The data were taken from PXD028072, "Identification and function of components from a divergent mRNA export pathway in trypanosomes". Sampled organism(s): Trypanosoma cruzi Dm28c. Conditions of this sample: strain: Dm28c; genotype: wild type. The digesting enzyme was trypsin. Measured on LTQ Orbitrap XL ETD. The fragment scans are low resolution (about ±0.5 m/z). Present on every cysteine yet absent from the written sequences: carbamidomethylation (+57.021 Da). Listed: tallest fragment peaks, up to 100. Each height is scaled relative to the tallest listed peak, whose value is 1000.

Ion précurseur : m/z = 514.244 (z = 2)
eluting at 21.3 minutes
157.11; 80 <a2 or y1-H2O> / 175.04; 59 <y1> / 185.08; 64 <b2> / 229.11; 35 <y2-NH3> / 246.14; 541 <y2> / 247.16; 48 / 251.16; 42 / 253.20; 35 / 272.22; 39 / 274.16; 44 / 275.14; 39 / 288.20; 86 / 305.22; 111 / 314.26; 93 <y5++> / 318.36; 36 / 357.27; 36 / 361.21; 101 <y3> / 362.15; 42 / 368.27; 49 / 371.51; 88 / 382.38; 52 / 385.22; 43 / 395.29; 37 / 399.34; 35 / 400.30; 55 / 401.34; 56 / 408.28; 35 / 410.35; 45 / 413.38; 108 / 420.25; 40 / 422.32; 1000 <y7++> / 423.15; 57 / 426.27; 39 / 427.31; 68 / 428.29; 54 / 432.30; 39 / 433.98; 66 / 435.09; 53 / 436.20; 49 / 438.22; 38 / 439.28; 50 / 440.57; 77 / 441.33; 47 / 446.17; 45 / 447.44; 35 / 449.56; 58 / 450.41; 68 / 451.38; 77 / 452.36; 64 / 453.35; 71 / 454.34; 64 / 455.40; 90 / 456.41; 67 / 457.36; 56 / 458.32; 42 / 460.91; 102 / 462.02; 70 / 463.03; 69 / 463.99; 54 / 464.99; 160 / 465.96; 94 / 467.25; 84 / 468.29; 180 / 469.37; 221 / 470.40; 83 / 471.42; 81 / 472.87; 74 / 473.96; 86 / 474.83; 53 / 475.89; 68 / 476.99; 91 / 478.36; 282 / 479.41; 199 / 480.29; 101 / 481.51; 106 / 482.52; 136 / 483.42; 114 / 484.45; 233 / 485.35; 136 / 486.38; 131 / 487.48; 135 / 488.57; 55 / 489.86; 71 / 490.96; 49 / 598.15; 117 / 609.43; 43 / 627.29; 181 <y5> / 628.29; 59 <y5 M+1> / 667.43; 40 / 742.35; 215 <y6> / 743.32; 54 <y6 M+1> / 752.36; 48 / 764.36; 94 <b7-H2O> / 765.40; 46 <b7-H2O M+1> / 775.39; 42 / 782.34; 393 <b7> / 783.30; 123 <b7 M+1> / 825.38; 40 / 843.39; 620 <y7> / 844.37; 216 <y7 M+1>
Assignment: AITDEHDAR [confident]
Mods: none; Formula: C41H66N14O17; Monoisotopic mass: 1026.4730 Da; Explained intensity: 39%; Cleavages seen: 6 of 8; Residues the ladder does not order: A1-I2, E5-H6